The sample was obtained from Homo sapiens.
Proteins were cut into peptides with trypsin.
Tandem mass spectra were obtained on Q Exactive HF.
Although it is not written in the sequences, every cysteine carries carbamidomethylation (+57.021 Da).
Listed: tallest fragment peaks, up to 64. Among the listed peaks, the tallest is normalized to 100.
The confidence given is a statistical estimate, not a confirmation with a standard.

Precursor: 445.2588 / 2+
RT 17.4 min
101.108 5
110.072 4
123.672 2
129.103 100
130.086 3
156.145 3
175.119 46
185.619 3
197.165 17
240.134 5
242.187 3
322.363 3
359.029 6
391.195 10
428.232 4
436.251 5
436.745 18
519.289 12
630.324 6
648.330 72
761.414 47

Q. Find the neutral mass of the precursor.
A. By the relation M = (m/z − 1.00728) × 2, M is 888.503 Da.

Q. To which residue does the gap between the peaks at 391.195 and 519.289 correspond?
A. Peak-to-peak difference 128.094; matches lysine (K), residue mass 128.095.

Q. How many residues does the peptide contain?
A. Residue count: 7.

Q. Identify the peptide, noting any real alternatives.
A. KIEKTDR [99%]

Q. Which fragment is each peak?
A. 175.119 is y1, 391.195 is y3, 519.289 is y4, 648.330 is y5, 761.414 is y6, 242.187 is b2, 630.324 is y5-H2O, 101.108 is a1, 436.251 is p-H2O^2+, 436.745 is p-NH3^2+

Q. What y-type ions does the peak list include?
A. y1, y3, y4, y5 and y6.

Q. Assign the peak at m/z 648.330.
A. At m/z 648.330 the ion is y5, which denotes the last 5 residues (EKTDR), charge 1+.

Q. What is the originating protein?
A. Isoform 2 of Ankyrin-3 (ANK3, Q12955-4), residues 1442 to 1448 (not unique: other genes encoding it, 3).